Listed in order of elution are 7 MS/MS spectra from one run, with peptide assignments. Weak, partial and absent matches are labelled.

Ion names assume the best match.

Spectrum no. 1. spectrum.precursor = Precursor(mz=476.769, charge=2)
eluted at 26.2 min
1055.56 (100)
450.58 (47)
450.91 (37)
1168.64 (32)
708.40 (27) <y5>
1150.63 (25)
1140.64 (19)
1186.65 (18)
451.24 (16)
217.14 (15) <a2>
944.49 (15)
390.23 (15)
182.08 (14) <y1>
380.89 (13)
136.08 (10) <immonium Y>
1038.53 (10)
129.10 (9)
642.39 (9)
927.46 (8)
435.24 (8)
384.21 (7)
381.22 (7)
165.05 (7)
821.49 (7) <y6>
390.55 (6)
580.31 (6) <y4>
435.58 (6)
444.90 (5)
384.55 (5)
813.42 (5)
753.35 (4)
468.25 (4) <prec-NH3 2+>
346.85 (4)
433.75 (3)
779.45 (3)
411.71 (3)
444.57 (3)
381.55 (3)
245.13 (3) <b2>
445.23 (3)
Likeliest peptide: MLKEIRY (low); MIKAKSQF (very low)

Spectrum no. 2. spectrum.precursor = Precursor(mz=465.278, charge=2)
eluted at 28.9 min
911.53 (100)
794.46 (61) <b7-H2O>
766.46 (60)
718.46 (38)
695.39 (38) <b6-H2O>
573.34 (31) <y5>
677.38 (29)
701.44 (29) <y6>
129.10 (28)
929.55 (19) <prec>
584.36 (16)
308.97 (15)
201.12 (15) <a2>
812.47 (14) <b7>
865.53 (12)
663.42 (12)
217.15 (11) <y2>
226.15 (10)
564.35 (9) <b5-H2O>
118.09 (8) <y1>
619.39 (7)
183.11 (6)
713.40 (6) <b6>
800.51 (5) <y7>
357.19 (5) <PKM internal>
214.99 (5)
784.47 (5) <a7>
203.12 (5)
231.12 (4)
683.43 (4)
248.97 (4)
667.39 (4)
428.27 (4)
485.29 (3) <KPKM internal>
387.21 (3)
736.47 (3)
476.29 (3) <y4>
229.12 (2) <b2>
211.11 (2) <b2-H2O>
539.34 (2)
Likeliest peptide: EVKPKMVV (high)
Explained intensity: 42%

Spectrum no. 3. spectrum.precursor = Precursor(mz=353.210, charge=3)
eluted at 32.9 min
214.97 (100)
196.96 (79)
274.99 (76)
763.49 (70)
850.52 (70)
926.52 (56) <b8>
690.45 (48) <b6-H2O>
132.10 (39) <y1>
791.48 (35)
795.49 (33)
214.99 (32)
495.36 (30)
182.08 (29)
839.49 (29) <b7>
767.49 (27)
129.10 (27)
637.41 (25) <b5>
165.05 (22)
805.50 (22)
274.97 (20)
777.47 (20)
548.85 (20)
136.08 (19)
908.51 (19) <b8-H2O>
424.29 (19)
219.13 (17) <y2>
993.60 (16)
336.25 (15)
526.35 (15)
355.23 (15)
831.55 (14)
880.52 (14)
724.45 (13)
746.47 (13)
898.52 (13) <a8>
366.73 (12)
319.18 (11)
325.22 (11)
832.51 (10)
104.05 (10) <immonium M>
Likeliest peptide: [Gln->pyro-Glu]-QRKLKAMSL (very low)

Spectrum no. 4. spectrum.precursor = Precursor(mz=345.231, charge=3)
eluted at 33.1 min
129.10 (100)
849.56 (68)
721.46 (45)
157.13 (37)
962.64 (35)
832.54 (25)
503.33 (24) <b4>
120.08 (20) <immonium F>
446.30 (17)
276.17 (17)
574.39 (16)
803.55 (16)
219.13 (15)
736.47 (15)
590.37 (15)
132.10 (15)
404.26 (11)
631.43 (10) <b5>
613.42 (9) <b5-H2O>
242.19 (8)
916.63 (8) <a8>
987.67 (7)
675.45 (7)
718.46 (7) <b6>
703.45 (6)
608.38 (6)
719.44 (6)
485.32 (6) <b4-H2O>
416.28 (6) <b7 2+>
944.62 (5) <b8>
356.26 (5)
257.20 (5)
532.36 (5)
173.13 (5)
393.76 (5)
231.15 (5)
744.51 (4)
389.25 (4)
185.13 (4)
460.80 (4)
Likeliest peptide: KVFKKSILA (fairly high)
Explained intensity: 15%
Looks chimeric with: ALKFKKVSL (3+, m/z 345.23): y1 (132.10) | b2 (185.13) | y2 (219.13) | y4 (446.30) | y5 (574.39) | y6 (721.46) | y7 (849.56) | y8 (962.64)

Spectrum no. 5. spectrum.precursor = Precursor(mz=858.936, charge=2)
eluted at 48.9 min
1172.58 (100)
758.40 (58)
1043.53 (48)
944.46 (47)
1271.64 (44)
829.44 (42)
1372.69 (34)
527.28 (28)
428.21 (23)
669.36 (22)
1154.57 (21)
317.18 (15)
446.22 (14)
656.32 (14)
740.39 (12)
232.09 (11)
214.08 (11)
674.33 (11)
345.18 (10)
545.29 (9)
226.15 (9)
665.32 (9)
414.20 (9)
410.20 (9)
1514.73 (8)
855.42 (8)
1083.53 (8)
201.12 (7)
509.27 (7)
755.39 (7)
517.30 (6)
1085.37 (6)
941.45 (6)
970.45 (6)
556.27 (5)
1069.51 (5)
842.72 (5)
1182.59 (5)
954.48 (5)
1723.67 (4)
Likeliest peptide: no confident match

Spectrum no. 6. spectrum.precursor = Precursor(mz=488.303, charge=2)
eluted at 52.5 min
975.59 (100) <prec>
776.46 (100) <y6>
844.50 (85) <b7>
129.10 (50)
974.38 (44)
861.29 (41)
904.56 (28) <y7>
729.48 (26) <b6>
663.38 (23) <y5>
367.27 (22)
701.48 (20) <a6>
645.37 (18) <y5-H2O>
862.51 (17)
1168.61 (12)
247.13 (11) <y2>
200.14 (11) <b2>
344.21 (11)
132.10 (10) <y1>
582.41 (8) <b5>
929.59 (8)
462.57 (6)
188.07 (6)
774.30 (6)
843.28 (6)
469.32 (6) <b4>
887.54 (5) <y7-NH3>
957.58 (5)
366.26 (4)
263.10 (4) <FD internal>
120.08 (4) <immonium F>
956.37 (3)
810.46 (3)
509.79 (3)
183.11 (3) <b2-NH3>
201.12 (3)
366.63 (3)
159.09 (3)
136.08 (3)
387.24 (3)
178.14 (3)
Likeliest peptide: AKIRIFDL (high)
Explained intensity: 64%

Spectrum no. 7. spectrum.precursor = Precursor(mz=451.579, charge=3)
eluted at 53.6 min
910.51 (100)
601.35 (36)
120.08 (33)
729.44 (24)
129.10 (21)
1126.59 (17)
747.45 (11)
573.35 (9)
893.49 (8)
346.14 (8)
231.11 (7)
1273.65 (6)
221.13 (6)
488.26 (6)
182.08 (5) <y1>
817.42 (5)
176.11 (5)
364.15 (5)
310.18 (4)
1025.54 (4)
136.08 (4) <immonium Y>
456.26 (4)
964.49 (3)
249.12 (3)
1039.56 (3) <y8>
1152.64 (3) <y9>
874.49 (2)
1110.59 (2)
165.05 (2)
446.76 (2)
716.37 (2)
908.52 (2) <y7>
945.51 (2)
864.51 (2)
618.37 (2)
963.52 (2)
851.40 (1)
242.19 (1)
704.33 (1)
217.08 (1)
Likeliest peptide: AEIMESIKRLY (medium)

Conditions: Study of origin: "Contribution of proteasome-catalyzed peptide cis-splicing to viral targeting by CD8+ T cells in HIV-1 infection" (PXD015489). Source species: Homo sapiens. The sample: strain: C8166; material: T cell line cells; treatment: HIV-1 IIIB infection; extract: HLA class I-bound peptides (W6/32 immunoprecipitation). There was no protease digestion in this experiment. Acquisition instrument: Orbitrap Fusion Lumos.